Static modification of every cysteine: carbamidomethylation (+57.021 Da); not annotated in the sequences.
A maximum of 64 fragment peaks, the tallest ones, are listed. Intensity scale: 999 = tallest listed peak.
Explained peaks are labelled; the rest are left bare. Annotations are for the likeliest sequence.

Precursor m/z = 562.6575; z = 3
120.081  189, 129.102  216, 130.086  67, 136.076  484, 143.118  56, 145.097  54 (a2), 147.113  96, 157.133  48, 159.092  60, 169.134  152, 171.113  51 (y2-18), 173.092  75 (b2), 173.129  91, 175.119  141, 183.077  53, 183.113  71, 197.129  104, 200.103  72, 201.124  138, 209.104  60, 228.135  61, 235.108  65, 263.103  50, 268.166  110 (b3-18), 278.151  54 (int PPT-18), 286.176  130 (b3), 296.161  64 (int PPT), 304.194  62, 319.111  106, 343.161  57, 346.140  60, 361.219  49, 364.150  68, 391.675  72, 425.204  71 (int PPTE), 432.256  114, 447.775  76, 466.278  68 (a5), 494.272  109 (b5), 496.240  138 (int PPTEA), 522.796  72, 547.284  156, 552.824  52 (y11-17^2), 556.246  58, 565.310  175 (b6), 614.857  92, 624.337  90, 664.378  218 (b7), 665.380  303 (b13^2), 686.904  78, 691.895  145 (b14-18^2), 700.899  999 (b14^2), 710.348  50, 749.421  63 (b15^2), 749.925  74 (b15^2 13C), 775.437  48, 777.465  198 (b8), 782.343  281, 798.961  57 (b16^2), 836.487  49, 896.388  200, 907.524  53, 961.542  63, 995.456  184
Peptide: ATLAHAVLKPPTEAPVA
Estimated probability: 0.99
PTMs: none; Chemical formula: C77H128N20O22; Precursor mass error: -0.3 ppm; Matched intensity: 42%; Source protein: 3-dehydroquinate synthase (aroB, Q0K669); Protein positions: 352-368; Protein's organism: Cupriavidus necator; Neutral mass: 1684.951 Da
Likely interfering peptide: AGVDFTVVNPEHDER, 3+, precursor 562.27. Ions: 175.119 y1, 228.135 b3, 343.161 b4, 556.246 y4, 782.343 y6, 896.388 y7, 995.456 y8

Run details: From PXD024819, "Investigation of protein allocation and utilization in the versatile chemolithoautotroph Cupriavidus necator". The sample under study is from Cupriavidus necator H16. Proteins were cut into peptides with trypsin. The peptide ions were fragmented by HCD; the mass spectrometer was Q Exactive HF.